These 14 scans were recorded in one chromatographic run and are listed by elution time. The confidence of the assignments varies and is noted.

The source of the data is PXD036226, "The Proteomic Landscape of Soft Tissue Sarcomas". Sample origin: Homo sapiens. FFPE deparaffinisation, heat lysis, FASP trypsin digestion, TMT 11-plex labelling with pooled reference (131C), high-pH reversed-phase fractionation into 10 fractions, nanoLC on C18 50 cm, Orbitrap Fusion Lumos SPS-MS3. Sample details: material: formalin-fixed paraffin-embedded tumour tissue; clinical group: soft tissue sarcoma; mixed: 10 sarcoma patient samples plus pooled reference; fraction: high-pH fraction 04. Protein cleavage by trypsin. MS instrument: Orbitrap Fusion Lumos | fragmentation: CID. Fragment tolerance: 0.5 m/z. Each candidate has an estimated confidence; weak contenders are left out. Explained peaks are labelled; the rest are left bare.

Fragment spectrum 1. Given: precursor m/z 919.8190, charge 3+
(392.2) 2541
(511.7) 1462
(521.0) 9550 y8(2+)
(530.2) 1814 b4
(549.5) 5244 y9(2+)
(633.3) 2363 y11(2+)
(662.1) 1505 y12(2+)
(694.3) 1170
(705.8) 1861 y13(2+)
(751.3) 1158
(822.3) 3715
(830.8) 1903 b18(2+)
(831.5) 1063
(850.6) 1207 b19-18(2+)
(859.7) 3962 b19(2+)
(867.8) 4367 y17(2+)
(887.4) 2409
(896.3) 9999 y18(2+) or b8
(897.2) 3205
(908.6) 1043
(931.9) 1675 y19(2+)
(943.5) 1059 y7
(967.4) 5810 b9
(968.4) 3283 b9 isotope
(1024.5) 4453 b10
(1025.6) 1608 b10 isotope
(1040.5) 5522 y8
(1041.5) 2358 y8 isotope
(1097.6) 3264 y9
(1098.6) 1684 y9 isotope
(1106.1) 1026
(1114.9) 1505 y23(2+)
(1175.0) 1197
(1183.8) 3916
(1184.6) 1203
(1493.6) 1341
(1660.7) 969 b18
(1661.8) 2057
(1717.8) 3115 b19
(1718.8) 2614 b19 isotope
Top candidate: [+229.1629]-GEGGPP[+15.9949]GVAGPP[+15.9949]GGSGPAGPP[+15.9949]GP[+15.9949]QGVK[+229.1629]
Match confidence: 0.30
Other contenders: [+229.1629]-GEGGPP[+15.9949]GVAGPP[+15.9949]GGSGPAGP[+15.9949]P[+15.9949]GPQGVK[+229.1629] (confidence 0.05)
Same sequence; the site is what is uncertain.

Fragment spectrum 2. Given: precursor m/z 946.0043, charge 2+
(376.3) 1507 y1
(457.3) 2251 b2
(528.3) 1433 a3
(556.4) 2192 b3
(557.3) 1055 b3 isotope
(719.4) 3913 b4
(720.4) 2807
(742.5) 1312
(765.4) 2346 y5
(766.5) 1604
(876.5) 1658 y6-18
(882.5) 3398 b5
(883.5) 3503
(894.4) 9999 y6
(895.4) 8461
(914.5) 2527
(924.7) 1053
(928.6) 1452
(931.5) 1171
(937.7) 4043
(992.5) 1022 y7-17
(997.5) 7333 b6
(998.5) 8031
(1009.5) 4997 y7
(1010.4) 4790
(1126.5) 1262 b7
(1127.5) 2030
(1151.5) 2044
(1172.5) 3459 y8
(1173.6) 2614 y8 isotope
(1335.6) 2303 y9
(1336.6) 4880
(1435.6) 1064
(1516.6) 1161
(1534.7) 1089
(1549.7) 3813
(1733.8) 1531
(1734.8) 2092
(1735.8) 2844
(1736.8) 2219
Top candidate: [+229.1629]-INVYYN[+0.9840]ESSSQK[+229.1629]
Match confidence: 0.99
Molecular formula: C78[13C]8H133N17[15N]2O28 | Share of listed intensity explained: 45% | Bond coverage: 7 of 11 | Order not fixed by the main ion series: I1-N2, S8-Q11

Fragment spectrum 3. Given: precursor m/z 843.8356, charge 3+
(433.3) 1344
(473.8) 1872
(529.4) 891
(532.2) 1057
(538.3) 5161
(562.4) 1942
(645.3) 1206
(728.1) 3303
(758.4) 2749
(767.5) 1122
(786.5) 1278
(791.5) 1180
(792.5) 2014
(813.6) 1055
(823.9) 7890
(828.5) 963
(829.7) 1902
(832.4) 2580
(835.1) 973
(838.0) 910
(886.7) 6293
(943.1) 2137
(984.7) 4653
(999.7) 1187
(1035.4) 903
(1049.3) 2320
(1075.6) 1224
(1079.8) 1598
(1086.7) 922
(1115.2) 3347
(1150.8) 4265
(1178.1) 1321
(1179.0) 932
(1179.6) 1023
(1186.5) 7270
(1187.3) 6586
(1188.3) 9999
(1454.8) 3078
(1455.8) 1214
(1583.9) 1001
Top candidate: no confident match

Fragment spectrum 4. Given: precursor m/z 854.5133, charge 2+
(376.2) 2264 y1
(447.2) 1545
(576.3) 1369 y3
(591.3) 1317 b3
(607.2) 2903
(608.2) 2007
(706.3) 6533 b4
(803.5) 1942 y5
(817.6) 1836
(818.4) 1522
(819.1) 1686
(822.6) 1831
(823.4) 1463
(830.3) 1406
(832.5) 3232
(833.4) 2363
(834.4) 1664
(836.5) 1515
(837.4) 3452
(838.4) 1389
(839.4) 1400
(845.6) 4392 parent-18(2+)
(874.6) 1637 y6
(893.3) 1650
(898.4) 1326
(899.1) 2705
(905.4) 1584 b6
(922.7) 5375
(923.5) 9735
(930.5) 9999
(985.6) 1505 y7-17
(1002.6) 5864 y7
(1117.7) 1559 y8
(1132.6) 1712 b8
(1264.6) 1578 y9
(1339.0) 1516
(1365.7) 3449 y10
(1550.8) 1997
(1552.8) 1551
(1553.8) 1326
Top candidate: [+229.1629]-ITFDQANLTVK[+229.1629]
Match confidence: 0.99
Molecular formula: C72[13C]8H132N16[15N]2O22 | Share of listed intensity explained: 35% | Bond coverage: 8 of 10 | Order not fixed by the main ion series: N7-L8, T9-V10

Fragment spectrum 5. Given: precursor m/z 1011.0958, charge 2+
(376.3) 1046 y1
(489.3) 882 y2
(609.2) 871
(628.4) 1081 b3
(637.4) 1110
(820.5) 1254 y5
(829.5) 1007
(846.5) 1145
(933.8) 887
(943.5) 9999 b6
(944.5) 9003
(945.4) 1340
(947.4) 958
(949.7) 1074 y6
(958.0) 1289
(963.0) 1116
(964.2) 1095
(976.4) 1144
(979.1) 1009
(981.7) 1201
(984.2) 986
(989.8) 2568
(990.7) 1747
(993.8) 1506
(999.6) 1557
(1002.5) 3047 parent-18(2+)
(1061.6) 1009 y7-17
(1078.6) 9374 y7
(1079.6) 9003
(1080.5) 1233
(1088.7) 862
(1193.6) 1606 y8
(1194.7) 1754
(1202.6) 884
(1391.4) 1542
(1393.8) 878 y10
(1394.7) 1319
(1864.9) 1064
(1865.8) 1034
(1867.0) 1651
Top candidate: [+229.1629]-RIESLN[+0.9840]EEIAFLK[+229.1629]
Match confidence: 0.99
Molecular formula: C86[13C]8H155N19[15N]2O27 | Share of listed intensity explained: 38% | Bond coverage: 7 of 12 | Order not fixed by the main ion series: R1-E3, S4-L5, I9-F11

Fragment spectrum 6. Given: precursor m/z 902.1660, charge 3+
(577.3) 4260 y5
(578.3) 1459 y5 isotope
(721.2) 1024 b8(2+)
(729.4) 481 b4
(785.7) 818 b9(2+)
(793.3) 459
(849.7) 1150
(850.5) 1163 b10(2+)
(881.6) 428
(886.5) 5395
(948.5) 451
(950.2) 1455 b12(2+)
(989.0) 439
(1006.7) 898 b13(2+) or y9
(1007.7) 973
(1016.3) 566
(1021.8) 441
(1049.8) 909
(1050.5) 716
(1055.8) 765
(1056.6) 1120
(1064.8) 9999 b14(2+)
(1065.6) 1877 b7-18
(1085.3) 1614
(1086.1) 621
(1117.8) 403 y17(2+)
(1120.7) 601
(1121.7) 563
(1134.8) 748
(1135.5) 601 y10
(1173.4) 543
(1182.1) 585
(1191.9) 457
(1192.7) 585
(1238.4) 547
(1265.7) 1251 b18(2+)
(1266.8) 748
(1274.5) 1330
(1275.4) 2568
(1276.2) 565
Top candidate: [+229.1629]-LQEEIQLK[+229.1629]EEAENN[+0.9840]LAAFR
Match confidence: 0.90
Other contenders: [+229.1629]-LQEEIQLK[+229.1629]EEAEN[+0.9840]NLAAFR (confidence 0.05)
Same sequence; the site is what is uncertain.
Molecular formula: C113[13C]8H196N28[15N]2O39 | Share of listed intensity explained: 50% | Bond coverage: 8 of 18 | Order not fixed by the main ion series: L1-Q2, I5-K8, A11-E12, N13-N14, L15-F18

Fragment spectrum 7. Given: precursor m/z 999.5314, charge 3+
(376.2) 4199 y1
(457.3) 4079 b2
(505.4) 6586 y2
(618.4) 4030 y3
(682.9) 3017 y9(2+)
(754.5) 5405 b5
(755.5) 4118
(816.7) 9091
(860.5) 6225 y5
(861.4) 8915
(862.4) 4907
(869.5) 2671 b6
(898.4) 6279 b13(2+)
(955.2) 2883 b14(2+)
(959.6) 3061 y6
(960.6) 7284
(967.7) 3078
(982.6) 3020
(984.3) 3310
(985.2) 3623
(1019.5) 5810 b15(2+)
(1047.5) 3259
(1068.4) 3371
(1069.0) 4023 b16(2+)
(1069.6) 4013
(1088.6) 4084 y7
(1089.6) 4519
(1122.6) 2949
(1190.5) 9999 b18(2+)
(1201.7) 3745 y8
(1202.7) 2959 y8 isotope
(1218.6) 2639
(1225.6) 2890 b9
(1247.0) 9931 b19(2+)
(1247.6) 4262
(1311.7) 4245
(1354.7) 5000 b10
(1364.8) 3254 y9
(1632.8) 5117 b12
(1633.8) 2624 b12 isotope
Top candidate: [+229.1629]-NIPTVN[+0.9840]ENLEN[+0.9840]YYLEVNQLEK[+229.1629]
Match confidence: 0.55
Other contenders: [+229.1629]-N[+0.9840]IPTVNENLEN[+0.9840]YYLEVNQLEK[+229.1629] (confidence 0.15); [+229.1629]-NIPTVNEN[+0.9840]LEN[+0.9840]YYLEVNQLEK[+229.1629] (confidence 0.10); [+229.1629]-NIPTVN[+0.9840]EN[+0.9840]LENYYLEVNQLEK[+229.1629] (confidence 0.10)
Same sequence; the site is what is uncertain.

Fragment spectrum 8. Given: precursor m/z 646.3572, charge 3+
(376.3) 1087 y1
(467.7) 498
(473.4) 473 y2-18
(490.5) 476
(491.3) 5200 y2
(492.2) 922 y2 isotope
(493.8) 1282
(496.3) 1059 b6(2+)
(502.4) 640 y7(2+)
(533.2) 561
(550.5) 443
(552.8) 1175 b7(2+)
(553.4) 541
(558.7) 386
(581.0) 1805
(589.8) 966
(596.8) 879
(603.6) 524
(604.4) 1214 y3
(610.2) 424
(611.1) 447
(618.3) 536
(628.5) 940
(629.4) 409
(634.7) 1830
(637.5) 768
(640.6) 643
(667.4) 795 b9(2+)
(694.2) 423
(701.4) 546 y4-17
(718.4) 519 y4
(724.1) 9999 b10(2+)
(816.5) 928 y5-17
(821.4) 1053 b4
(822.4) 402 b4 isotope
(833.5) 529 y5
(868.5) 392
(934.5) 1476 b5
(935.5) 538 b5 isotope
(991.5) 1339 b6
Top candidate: [+229.1629]-EEFWLGLDNLN[+0.9840]K[+229.1629]
Match confidence: 0.99
Molecular formula: C84[13C]8H139N17[15N]2O26 | Share of listed intensity explained: 66% | Bond coverage: 8 of 11 | Order not fixed by the main ion series: E1-W4

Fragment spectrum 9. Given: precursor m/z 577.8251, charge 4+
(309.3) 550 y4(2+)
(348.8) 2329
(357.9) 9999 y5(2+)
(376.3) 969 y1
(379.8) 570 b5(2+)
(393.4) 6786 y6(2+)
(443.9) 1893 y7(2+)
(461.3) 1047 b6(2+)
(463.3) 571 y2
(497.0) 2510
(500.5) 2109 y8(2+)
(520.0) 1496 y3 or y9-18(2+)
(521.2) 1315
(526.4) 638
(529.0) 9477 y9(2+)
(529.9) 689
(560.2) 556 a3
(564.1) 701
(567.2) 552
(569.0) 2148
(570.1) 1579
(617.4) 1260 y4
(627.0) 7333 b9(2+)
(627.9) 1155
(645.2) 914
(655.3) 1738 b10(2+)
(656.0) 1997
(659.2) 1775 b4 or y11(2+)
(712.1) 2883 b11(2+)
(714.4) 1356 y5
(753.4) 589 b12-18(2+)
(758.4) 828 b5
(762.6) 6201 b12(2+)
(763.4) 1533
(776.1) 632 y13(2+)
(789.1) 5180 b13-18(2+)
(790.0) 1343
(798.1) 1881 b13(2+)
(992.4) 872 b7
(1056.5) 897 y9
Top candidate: [+229.1629]-ENN[+0.9840]AVYAFLGLTAPPGSK[+229.1629]
Match confidence: 0.50
Other contenders: [+229.1629]-EN[+0.9840]NAVYAFLGLTAPPGSK[+229.1629] (confidence 0.45)
Same sequence; the site is what is uncertain.

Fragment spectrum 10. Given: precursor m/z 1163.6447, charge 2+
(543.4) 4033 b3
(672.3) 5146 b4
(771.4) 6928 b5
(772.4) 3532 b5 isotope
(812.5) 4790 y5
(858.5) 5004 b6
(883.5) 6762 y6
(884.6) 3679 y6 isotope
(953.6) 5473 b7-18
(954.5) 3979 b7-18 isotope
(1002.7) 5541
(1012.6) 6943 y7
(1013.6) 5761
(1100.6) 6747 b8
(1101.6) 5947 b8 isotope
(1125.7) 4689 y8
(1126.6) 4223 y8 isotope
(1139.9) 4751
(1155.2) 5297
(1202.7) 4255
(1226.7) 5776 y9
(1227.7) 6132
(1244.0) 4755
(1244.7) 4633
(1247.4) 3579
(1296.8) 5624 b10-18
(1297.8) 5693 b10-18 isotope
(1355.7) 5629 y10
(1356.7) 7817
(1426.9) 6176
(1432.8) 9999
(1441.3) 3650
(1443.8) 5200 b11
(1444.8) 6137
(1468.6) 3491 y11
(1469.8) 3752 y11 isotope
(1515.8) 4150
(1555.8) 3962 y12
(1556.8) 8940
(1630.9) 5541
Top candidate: [+229.1629]-ALEEVSIETIEAGFMTK[+229.1629]
Match confidence: 0.99
Molecular formula: C98[13C]8H174N20[15N]2O33S | Share of listed intensity explained: 55% | Bond coverage: 10 of 16 | Order not fixed by the main ion series: A1-E3, G13-K17

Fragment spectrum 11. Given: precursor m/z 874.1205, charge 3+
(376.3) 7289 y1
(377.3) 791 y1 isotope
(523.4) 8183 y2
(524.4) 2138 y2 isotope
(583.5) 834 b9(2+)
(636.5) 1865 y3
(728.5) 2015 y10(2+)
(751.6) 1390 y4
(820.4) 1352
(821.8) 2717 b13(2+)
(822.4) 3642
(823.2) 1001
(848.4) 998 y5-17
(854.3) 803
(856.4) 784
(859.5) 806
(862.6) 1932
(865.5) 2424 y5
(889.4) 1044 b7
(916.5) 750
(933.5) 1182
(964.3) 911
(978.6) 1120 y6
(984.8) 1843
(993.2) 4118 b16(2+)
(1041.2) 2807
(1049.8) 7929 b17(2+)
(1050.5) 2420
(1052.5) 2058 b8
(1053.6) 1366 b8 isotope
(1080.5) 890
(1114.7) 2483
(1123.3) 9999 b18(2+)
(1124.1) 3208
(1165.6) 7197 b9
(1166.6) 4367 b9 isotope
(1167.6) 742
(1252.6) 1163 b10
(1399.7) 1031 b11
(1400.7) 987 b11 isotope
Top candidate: [+229.1629]-VDTDGN[+0.9840]GYISFNELNDLFK[+229.1629]
Match confidence: 0.90
Molecular formula: C112[13C]8H180N24[15N]2O39 | Share of listed intensity explained: 73% | Bond coverage: 11 of 18 | Order not fixed by the main ion series: V1-G7, N12-E13

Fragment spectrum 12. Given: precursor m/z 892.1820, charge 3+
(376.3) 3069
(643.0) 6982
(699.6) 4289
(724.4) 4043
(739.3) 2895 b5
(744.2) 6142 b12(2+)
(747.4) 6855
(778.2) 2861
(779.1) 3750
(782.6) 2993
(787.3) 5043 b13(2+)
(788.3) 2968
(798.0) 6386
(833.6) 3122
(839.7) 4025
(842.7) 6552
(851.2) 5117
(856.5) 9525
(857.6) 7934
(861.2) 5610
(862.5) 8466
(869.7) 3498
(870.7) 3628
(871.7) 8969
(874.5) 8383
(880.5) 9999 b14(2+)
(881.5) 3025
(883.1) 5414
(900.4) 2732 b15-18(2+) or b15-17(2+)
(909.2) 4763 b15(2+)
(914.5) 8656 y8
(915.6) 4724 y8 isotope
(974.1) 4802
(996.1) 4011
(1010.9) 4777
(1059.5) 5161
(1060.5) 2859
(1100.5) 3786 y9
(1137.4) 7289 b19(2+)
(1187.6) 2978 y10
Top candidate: [+229.1629]-DLPPSVHLLTLASWGPEMVLLR with an M+1 precursor
Match confidence: 0.85
Molecular formula: C121[13C]4H202N29[15N]O32S | Share of listed intensity explained: 28% | Bond coverage: 6 of 21 | Order not fixed by the main ion series: D1-S5, V6-A12, P16-V19, L20-R22

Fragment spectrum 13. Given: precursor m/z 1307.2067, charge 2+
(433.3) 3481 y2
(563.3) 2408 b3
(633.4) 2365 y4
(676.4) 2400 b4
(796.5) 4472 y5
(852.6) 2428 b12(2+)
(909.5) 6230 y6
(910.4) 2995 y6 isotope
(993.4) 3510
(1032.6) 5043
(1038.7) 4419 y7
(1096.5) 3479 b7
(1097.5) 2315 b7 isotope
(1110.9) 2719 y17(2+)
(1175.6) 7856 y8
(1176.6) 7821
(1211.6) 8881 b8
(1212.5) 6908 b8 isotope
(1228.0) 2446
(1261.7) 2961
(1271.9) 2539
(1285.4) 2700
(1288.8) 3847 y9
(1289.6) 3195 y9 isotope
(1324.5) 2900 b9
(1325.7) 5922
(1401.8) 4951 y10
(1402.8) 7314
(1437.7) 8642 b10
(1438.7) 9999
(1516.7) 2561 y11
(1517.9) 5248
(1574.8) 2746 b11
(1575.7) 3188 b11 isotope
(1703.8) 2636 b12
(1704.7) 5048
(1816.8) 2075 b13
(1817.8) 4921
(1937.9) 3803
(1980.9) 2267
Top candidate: [+229.1629]-YGIIC[+57.0215]MEDLIHEIYTVGK[+229.1629] with an M+1 precursor
Match confidence: 0.99
Molecular formula: C113[13C]8H192N24[15N]2O33S2 | Share of listed intensity explained: 58% | Bond coverage: 12 of 17 | Order not fixed by the main ion series: G2-I3, C5-E7, T15-V16, G17-K18

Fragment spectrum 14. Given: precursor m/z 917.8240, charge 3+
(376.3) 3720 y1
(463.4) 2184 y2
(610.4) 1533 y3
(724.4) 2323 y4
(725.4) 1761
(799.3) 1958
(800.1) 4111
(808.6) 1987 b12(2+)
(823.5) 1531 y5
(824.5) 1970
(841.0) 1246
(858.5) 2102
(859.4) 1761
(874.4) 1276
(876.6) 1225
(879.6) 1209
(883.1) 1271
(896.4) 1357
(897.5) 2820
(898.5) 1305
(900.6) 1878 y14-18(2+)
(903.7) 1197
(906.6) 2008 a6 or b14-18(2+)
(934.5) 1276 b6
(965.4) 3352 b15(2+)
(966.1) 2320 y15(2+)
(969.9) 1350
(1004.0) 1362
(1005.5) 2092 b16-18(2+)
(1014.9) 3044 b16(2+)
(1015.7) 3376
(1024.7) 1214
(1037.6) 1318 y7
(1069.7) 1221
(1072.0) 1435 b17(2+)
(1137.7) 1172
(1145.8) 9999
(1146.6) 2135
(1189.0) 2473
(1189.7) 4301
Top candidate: [+229.1629]-IN[+0.9840]EFSISSFC[+57.0215]TVVDVVNFSK[+229.1629]
Match confidence: 0.75